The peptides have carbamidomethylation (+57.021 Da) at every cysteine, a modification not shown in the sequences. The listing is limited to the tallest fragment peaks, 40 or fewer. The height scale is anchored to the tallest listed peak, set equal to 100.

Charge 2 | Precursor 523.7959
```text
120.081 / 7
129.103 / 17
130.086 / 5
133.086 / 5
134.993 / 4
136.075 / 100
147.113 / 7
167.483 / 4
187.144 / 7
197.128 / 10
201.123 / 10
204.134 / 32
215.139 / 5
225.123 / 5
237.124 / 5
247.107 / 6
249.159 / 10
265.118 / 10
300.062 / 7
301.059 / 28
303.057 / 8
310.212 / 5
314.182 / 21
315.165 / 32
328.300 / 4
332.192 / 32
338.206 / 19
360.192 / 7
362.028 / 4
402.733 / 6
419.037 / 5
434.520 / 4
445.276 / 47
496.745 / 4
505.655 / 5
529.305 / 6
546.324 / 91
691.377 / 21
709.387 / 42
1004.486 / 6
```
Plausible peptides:
1) [Gln->pyro-Glu]-QLLYTLQGK, probability 99%
Theoretical neutral mass: 1045.5808 Da; Backbone bonds with an ion: 7 of 8; Neutral mass: 1045.577 Da
Peak identities: {"immonium Y": 136.075, "y5": 546.324, "y4": 445.276, "y6": 709.387, "y3-NH3": 315.165, "y2": 204.134, "y3": 332.192, "y6-H2O": 691.377, "y3-H2O": 314.182, "b3": 338.206, "y1-H2O": 129.103, "internal YT": 265.118, "a2": 197.128, "y1": 147.113, "internal TL-CO": 187.144, "internal YT-H2O": 247.107, "y7-H2O++": 402.733, "a3": 310.212, "internal YT-CO": 237.124, "y1-NH3": 130.086, "internal TL": 215.139, "b2": 225.123}

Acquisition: Taxonomy: Homo sapiens. Peptides were fragmented with HCD.